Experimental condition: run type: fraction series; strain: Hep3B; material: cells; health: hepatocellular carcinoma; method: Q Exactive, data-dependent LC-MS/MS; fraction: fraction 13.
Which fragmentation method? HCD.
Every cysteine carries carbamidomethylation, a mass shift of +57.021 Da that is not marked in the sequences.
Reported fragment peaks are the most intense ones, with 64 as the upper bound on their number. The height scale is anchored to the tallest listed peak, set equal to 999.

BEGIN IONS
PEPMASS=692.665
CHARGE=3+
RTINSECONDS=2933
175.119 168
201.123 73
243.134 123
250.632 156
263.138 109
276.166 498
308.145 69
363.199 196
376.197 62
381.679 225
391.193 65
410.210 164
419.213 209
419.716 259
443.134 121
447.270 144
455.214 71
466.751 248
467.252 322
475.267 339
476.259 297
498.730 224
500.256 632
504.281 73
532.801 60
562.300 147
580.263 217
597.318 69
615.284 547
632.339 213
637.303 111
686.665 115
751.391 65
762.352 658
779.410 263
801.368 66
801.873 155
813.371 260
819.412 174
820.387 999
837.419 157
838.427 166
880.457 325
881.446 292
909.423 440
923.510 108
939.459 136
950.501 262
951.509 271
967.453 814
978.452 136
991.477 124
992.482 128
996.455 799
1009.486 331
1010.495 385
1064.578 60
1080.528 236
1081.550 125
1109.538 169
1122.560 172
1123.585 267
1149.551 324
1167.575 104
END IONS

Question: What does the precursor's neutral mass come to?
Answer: A neutral mass of 2074.973 Da follows from (m/z − 1.00728) × 3.

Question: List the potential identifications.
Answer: [Gln->pyro-Glu]-QILHSEEFLSFFDHSTR
Reliability: very strong
Close rivals: none found

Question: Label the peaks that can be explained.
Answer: 820.387 (b7), 967.453 (b8), 996.455 (y8), 762.352 (y6), 500.256 (y4), 615.284 (y5), 276.166 (y2), 909.423 (y7), 475.267 (b4), 1149.551 (b10-H2O), 1080.528 (b9), 381.679 (y6++), 498.730 (y8++), 580.263 (y14+++), 363.199 (y3), 1109.538 (y9), 175.119 (y1), 250.632 (y4++), 562.300 (b5), 447.270 (a4), 939.459 (a8), 978.452 (y8-H2O), 686.665 (prec-H2O+++), 1167.575 (b10), 201.123 (internal LS), 455.214 (y7++), 308.145 (y5++), 801.368 (y13++)
Looks chimeric with: HREDVLSLLETFQLDTR, 3+, precursor 691.36. Ions: 391.193 (y3), 504.281 (y4), 632.339 (y5), 637.303 (b5), 779.410 (y6), 837.419 (b7), 880.457 (y7), 950.501 (b8)